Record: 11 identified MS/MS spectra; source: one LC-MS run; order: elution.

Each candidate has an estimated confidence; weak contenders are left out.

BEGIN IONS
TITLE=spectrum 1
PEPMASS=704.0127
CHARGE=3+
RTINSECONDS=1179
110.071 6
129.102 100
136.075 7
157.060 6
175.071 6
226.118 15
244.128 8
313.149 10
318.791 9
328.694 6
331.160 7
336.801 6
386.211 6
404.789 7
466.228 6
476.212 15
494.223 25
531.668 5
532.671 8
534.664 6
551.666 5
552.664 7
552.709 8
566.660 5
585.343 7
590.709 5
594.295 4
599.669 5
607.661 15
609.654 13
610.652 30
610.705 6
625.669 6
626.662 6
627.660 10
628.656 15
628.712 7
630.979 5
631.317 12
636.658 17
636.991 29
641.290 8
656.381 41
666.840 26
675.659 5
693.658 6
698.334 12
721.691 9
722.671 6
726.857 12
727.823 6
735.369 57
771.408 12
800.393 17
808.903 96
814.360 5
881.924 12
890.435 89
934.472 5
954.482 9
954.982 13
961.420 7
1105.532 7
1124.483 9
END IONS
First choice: SDKYFHARGNYDAAKRGPG - high
Theoretical neutral mass: 2109.0140 Da
Fragment assignments:
386.211	y4
585.343	y6
656.381	y7
328.694	y7++
771.408	y8
934.472	y9
1105.532	y11
631.317	y12++
666.840	y13++
735.369	y14++
808.903	y15++
890.435	y16++
954.482	y17++
636.658	y17+++
331.160	b3
494.223	b4
641.290	b5
727.823	b12++
726.857	y14-NH3++
800.393	y15-NH3++
881.924	y16-NH3++
313.149	b3-H2O
476.212	b4-H2O
175.071	a2
466.228	a4
698.334	prec-NH3+++
244.128	int(DK)
110.071	H immonium
136.075	Y immonium
636.991	y17+++ 13C
954.982	y17++ 13C

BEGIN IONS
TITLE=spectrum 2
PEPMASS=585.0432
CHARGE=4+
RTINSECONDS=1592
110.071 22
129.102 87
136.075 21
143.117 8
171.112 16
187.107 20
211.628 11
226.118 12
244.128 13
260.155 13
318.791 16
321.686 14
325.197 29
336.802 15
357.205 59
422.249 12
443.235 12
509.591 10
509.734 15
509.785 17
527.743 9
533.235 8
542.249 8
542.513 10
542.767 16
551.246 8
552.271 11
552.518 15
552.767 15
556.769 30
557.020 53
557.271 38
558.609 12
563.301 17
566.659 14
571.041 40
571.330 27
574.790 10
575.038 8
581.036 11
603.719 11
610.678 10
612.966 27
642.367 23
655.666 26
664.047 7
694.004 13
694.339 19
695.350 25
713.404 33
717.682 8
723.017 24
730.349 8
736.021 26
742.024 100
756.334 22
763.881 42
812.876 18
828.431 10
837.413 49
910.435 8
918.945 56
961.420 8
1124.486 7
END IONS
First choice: IGSDKYFHARGNYDAAKRGPGG - high
Theoretical neutral mass: 2336.1410 Da
Fragment assignments:
443.235	y5
571.330	y6
642.367	y7
321.686	y7++
713.404	y8
357.205	y8++
828.431	y9
695.350	y14++
763.881	y15++
509.591	y15+++
837.413	y16++
558.609	y16+++
918.945	y17++
612.966	y17+++
655.666	y18+++
694.004	y19+++
723.017	y20+++
542.513	y20++++
742.024	y21+++
556.769	y21++++
171.112	b2
812.876	b14++
542.249	b14+++
910.435	y17-NH3++
143.117	a2
244.128	int(DK)
110.071	H immonium
136.075	Y immonium
542.767	y20++++ 13C
557.020	y21++++ 13C
557.271	y21++++ 13C2
694.339	y19+++ 13C

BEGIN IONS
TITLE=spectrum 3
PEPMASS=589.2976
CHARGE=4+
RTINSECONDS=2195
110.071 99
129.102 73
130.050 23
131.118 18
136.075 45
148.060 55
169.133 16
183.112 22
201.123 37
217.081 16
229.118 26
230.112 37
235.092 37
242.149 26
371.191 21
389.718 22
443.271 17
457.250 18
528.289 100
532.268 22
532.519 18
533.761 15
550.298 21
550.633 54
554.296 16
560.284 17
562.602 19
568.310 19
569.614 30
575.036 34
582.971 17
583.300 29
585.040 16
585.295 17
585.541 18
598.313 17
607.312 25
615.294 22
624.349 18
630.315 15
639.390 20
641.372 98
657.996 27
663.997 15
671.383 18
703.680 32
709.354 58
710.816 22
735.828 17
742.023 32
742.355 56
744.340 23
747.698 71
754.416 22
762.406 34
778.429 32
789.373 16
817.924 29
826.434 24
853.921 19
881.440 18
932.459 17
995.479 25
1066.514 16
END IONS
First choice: LDGTRKPVEEYANCHLARAPN - high
Theoretical neutral mass: 2353.1597 Da
Taxon: Homo sapiens
Fragment assignments:
230.112	y2
457.250	y4
528.289	y5
641.372	y6
778.429	y7
389.718	y7++
881.440	y8
995.479	y9
1066.514	y10
533.761	y10++
615.294	y11++
744.340	y13++
709.354	y19+++
532.268	y19++++
747.698	y20+++
229.118	b2
671.383	b6
624.349	y6-NH3
735.828	y13-NH3++
554.296	b10-H2O++
201.123	a2
585.040	prec-NH3++++
443.271	int(GTRK)
110.071	H immonium
136.075	Y immonium
532.519	y19++++ 13C
585.295	prec-NH3++++ 13C
585.541	prec-NH3++++ 13C2

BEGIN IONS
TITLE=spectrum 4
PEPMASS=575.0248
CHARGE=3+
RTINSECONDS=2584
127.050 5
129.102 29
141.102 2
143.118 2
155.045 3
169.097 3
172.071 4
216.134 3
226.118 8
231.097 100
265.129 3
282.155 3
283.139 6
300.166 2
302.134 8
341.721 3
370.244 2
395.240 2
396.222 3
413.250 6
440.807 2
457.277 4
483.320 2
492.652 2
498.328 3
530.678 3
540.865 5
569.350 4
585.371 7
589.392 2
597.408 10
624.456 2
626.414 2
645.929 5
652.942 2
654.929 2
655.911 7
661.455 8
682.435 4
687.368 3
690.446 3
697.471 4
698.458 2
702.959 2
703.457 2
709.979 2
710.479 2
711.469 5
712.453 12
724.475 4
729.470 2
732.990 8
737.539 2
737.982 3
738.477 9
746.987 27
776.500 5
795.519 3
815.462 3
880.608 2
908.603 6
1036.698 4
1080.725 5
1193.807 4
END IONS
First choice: GNKILRILKSKGLAPD - high
Theoretical neutral mass: 1722.0516 Da
Taxon: Homo sapiens
Fragment assignments:
231.097	y2
302.134	y3
687.368	y7
815.462	y8
655.911	y12++
712.453	y13++
776.500	y14++
172.071	b2
300.166	b3
413.250	b4
682.435	b6
341.721	b6++
795.519	b7
908.603	b8
1036.698	b9
626.414	b11++
654.929	b12++
711.469	b13++
746.987	b14++
155.045	b2-NH3
282.155	b3-H2O
283.139	b3-NH3
395.240	b4-H2O
396.222	b4-NH3
702.959	b13-NH3++
737.982	b14-H2O++
738.477	b14-NH3++
880.608	a8
569.350	prec-NH3+++
141.102	int(AP-CO)
169.097	int(AP)
216.134	int(KS)
370.244	int(KGLA)
703.457	b13-NH3++ 13C

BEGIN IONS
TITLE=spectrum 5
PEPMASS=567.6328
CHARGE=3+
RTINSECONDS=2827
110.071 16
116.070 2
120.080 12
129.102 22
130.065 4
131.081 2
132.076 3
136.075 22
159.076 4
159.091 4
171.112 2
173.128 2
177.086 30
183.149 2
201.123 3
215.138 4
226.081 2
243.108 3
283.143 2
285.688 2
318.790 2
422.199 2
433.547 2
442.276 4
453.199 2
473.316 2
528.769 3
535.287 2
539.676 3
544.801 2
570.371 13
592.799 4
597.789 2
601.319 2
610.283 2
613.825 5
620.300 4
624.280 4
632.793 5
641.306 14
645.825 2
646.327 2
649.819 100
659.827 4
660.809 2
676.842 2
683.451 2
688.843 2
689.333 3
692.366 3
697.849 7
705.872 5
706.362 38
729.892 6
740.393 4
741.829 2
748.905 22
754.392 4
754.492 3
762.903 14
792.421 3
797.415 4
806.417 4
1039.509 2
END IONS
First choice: NQNIRTWRNDLISA - fairly high
Theoretical neutral mass: 1699.8754 Da
Taxon: Homo sapiens
Fragment assignments:
177.086	y2
729.892	y12++
243.108	b2
535.287	b8++
649.819	b10++
706.362	b11++
762.903	b12++
806.417	b13++
159.076	y2-H2O
226.081	b2-NH3
641.306	b10-NH3++
697.849	b11-NH3++
754.392	b12-NH3++
797.415	b13-H2O++
173.128	int(IS-CO)
201.123	int(IS)
159.091	W immonium
Probable second peptide in the scan: TPYRQWYESHYALPLGRK, 4+, precursor 567.04. Ions: y4 473.316, y5 570.371, b5 646.327, y6 683.451, y7 754.492

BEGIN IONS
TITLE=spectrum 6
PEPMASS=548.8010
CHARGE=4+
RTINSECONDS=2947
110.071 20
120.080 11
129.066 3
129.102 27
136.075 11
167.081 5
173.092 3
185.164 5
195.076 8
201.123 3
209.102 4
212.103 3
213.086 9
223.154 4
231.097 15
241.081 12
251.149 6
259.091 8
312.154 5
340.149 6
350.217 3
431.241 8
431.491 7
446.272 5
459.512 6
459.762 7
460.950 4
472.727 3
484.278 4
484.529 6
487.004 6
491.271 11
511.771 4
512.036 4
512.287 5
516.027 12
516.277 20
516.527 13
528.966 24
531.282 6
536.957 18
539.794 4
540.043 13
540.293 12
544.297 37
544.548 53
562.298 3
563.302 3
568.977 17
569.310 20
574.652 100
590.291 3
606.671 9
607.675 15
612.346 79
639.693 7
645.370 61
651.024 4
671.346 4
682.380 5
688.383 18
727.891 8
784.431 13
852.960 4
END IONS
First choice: EEVLHLLRYRNWHARSL - fairly high
Theoretical neutral mass: 2191.1763 Da
Taxon: Homo sapiens
Fragment assignments:
446.272	y4
491.271	y11+++
528.966	y12+++
574.652	y13+++
612.346	y14+++
459.512	y14++++
645.370	y15+++
484.278	y15++++
688.383	y16+++
259.091	b2
201.123	y2-H2O
511.771	y8-NH3++
671.346	y10-NH3++
727.891	y11-NH3++
784.431	y12-NH3++
852.960	y13-NH3++
241.081	b2-H2O
340.149	b3-H2O
590.291	b5-H2O
231.097	a2
544.297	prec-H2O++++
544.548	prec-NH3++++
209.102	int(HA)
223.154	int(LH-CO)
251.149	int(LH)
350.217	int(VLH)
110.071	H immonium
136.075	Y immonium
459.762	y14++++ 13C
484.529	y15++++ 13C

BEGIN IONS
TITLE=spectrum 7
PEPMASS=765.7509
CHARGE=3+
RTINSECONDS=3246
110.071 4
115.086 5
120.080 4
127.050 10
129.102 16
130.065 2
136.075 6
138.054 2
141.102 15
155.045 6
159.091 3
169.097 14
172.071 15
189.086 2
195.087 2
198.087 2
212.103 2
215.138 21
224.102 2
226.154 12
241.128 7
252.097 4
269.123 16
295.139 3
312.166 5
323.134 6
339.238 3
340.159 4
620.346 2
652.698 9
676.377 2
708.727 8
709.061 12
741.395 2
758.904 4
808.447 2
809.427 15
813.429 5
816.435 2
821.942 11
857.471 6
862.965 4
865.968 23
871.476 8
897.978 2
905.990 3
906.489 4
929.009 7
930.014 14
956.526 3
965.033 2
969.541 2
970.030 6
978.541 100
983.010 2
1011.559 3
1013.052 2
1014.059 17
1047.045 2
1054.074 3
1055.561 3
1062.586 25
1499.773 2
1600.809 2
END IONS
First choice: GNPAPKITWYRNGQRLEVPV - fairly high
Theoretical neutral mass: 2294.2284 Da
Taxon: Homo sapiens
Fragment assignments:
215.138	y2
1011.559	y9
758.904	y12++
809.427	y13++
865.968	y14++
930.014	y15++
978.541	y16++
1014.059	y17++
676.377	y17+++
1062.586	y18++
708.727	y18+++
172.071	b2
269.123	b3
340.159	b4
1499.773	y12-NH3
1600.809	y13-NH3
969.541	y16-H2O++
970.030	y16-NH3++
1054.074	y18-NH3++
155.045	b2-NH3
252.097	b3-NH3
323.134	b4-NH3
983.010	b17-NH3++
241.128	a3
312.166	a4
141.102	int(PA-CO)
169.097	int(PA)
212.103	int(NP)
226.154	int(PK)
339.238	int(PKI)
136.075	Y immonium
159.091	W immonium
709.061	y18+++ 13C

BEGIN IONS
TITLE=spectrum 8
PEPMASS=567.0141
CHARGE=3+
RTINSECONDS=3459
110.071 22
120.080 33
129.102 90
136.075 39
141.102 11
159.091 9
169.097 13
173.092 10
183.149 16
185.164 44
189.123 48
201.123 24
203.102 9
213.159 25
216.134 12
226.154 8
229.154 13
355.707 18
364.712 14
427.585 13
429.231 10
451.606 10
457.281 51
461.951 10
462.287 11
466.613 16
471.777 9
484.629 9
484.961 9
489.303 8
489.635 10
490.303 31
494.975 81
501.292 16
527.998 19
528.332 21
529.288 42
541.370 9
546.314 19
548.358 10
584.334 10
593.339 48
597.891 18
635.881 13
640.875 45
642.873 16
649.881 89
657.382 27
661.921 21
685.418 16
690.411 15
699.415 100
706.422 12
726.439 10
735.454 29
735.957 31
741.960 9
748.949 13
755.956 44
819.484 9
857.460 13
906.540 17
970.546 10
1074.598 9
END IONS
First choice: RPGAFKAELSKLVIVA - high
Theoretical neutral mass: 1698.0192 Da
Taxon: Homo sapiens
Fragment assignments:
189.123	y2
529.288	b5
657.382	b6
364.712	b7++
857.460	b8
429.231	b8++
970.546	b9
593.339	b11++
649.881	b12++
699.415	b13++
755.956	b14++
355.707	b7-H2O++
584.334	b11-H2O++
640.875	b12-H2O++
690.411	b13-H2O++
501.292	a5
120.080	F immonium

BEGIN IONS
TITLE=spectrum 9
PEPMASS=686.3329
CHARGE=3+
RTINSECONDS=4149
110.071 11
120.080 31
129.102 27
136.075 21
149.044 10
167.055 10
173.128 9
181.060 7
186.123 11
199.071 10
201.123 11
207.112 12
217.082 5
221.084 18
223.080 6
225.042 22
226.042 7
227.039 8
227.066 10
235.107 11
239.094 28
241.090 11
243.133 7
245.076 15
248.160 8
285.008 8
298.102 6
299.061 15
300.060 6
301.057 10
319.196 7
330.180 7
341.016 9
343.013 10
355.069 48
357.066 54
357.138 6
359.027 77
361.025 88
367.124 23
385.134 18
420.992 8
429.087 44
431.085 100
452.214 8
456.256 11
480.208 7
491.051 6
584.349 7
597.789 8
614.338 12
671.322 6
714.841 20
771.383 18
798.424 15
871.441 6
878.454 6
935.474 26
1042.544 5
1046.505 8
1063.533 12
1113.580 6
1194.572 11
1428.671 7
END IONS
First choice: EDASLLSFMQGYMKHATK - high
Theoretical neutral mass: 2055.9758 Da
Taxon: Homo sapiens
Fragment assignments:
248.160	y2
319.196	y3
456.256	y4
584.349	y5
878.454	y7
935.474	y8
1063.533	y9
1194.572	y10
597.789	y10++
671.322	y11++
1428.671	y12
714.841	y12++
771.383	y13++
871.441	y15++
245.076	b2
129.102	y1-H2O
1046.505	y9-NH3
227.066	b2-H2O
298.102	b3-H2O
385.134	b4-H2O
217.082	a2
110.071	H immonium
120.080	F immonium
136.075	Y immonium

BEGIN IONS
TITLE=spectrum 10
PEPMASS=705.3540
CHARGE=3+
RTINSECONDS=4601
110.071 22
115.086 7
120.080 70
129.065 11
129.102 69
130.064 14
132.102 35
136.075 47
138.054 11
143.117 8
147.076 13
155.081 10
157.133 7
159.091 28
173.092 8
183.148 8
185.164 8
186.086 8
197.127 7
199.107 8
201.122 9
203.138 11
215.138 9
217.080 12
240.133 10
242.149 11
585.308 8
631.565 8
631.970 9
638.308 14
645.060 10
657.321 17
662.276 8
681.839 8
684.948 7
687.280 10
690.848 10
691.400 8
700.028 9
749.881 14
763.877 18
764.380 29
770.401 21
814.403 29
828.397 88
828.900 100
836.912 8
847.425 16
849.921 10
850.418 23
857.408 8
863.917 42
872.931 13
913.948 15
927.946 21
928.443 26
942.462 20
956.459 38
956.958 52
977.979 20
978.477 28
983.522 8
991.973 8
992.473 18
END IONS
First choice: WRLEEFGRFASFEAQGAL - fairly high
Theoretical neutral mass: 2113.0381 Da
Taxon: Homo sapiens
Fragment assignments:
132.102	y1
203.138	y2
585.308	b4
763.877	b12++
828.397	b13++
863.917	b14++
927.946	b15++
956.459	b16++
991.973	b17++
242.149	y3-H2O
638.308	b10-NH3++
120.080	F immonium
159.091	W immonium
764.380	b12++ 13C
828.900	b13++ 13C
928.443	b15++ 13C
956.958	b16++ 13C
992.473	b17++ 13C

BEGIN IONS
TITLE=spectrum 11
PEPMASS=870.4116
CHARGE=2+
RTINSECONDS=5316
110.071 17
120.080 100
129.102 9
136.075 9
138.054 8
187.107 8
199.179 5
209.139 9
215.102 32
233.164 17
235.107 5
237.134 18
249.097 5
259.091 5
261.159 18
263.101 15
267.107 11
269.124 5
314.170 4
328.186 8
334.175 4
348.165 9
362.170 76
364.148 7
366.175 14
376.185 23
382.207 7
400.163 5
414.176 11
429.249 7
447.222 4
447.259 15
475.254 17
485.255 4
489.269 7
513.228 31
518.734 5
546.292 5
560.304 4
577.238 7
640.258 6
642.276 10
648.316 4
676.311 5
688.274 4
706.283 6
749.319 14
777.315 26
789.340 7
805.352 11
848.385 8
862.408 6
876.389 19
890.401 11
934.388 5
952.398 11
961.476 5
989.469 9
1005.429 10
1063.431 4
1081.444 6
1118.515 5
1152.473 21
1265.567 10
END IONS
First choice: VDFLIAEYFEHVEE - high
Theoretical neutral mass: 1738.8090 Da
Fragment assignments:
513.228	y4
642.276	y5
789.340	y6
952.398	y7
1081.444	y8
1152.473	y9
1265.567	y10
215.102	b2
362.170	b3
475.254	b4
259.091	y2-H2O
934.388	y7-H2O
1063.431	y8-H2O
187.107	a2
334.175	a3
447.259	a4
209.139	int(HV-CO)
233.164	int(FL-CO)
235.107	int(DF-CO)
237.134	int(HV)
249.097	int(EH-H2O)
261.159	int(FL)
263.101	int(DF)
267.107	int(EH)
314.170	int(IAE)
348.165	int(EHV-H2O)
364.148	int(AEY)
366.175	int(EHV)
376.185	int(DFL)
414.176	int(FEH)
489.269	int(DFLI)
577.238	int(YFEH)
110.071	H immonium
120.080	F immonium
136.075	Y immonium

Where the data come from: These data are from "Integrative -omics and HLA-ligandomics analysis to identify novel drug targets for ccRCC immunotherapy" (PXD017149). organism=Homo sapiens. HLA ligandomics of clear cell renal cell carcinoma tumors, paired non-tumor kidney tissue and benign tissues was used to find tumor-exclusive HLA-presented peptides. These were intersected with ccRCC-enriched pathway genes from transcriptomics to propose immunotherapy targets. Recorded for this sample: material: tumor tissue; clinical group: clear cell renal cell carcinoma; extract: HLA class II peptides (Tü39 and L243 immunoprecipitation). Undigested sample; no protease applied. The fragmentation method was HCD, and the measurements were made on LTQ Orbitrap.